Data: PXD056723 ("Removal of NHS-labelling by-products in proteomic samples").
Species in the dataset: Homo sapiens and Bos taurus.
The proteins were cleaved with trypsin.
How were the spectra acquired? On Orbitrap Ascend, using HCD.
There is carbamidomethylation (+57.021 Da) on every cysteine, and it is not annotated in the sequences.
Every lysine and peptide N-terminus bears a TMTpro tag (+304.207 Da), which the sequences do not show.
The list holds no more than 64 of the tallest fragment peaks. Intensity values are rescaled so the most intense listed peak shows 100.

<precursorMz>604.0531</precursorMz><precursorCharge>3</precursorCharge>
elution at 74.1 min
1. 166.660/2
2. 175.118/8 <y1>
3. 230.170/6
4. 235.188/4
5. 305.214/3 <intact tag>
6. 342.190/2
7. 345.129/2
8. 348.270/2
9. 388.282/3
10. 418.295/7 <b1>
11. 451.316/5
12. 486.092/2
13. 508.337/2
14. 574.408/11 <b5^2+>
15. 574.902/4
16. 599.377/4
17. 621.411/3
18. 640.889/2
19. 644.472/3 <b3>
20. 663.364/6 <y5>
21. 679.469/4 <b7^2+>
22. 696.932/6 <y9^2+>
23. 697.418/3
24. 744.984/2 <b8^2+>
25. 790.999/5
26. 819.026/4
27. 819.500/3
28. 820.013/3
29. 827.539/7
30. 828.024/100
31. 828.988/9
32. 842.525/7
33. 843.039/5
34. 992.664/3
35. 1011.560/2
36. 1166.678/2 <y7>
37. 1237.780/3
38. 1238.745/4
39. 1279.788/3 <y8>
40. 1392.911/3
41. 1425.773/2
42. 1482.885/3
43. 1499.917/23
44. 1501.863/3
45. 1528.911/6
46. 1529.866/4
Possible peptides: {"ILIAKPIMFR": 0.99}
PTMs: only the fixed ones | Formula: C74[13C]14H150N16[15N]4O17S | Matched intensity: 19% | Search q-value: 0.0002 | Residues whose order the peaks leave open: A4-K5, P6-I7